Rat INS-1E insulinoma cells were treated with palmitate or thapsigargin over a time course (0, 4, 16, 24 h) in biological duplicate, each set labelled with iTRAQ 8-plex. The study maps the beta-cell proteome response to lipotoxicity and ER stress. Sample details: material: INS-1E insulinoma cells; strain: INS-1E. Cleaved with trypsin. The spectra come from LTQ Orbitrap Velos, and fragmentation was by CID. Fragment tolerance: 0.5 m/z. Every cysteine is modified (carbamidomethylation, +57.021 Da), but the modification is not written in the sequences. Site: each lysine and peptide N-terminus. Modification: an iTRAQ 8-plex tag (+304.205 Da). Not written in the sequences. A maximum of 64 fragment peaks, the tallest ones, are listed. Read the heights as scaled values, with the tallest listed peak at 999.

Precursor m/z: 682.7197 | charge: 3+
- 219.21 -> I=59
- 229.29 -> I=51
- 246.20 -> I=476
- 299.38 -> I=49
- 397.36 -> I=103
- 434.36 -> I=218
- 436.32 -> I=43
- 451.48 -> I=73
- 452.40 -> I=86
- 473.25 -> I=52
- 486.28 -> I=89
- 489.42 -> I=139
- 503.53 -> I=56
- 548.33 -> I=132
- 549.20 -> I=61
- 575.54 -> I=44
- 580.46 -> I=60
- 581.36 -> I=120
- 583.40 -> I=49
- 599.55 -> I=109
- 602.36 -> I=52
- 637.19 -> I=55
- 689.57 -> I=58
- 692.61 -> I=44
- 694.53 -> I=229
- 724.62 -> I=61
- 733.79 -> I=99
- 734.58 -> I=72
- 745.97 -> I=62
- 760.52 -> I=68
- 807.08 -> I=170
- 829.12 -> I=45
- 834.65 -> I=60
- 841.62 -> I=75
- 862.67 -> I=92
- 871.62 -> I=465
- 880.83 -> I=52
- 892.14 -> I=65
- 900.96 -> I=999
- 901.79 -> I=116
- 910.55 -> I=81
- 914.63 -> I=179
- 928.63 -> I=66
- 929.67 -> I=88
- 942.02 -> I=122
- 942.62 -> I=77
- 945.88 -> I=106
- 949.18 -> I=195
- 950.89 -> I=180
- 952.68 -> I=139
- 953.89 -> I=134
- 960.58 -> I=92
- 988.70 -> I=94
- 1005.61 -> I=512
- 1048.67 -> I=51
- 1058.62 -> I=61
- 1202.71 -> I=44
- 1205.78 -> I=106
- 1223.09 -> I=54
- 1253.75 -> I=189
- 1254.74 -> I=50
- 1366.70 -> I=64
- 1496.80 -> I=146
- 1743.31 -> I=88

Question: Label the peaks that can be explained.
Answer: {"y2+": 246.20, "y4++": 397.36, "y6+": 1005.61, "y6++": 503.53, "y8+": 1205.78, "y10++": 733.79, "y10+++": 489.42, "y11++": 807.08, "b1+": 434.36, "b2+": 581.36, "b3+": 694.53, "b4+": 841.62, "b5+": 928.63, "b8+": 1253.75, "b10++": 900.96, "y2-NH3+": 229.29, "y6-NH3+": 988.70, "y10-H2O++": 724.62, "b5-H2O+": 910.55, "b9-H2O++": 834.65, "b10-H2O++": 892.14, "b8+ isotope": 1254.74}

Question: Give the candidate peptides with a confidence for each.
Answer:
1. EFLFSLPDKDAR	near certain